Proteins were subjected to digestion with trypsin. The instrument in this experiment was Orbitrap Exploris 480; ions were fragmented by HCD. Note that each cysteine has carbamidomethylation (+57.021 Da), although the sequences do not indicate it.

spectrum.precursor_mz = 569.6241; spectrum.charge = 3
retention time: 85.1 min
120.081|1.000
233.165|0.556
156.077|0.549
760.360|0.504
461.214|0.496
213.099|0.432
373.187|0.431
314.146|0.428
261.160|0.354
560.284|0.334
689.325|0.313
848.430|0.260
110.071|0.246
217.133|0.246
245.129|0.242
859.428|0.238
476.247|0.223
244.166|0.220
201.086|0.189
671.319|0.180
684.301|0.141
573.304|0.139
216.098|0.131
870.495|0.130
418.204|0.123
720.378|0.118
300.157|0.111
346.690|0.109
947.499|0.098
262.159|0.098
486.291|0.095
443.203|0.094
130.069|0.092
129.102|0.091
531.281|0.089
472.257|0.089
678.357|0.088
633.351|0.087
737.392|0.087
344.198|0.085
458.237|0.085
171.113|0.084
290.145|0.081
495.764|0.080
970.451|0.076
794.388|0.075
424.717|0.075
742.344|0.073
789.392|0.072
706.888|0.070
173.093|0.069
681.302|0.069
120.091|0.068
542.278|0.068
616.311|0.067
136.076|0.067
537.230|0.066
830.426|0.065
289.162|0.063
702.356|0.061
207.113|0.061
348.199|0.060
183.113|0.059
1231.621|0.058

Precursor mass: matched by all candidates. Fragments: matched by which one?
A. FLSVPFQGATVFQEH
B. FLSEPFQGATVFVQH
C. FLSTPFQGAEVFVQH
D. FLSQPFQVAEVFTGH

(D)

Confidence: 99%
Peak labels: imm F 120.081, a2+ 233.165, y1+ 156.077, y7+ 760.360, y4+ 461.214, y2+ 213.099, internal QPF 373.187, y3+ 314.146, b2+ 261.160, y5+ 560.284, y6+ 689.325, b7+ 848.430, imm H 110.071, internal PF-CO 217.133, internal PF 245.129, y8+ 859.428, b4+ 476.247, internal AE 201.086, y6-H2O+ 671.319, b5+ 573.304, internal SQ 216.098, b6+ 720.378, internal VAE 300.157, b8+ 947.499, y4-H2O+ 443.203, internal PFQV 472.257, b4-H2O+ 458.237, internal VA 171.113, y9-NH3+ 970.451, y7-H2O+ 742.344, internal AE-CO 173.093, y5-H2O+ 542.278, y11++ 616.311, b7-H2O+ 830.426, b6-H2O+ 702.356, y11+ 1231.621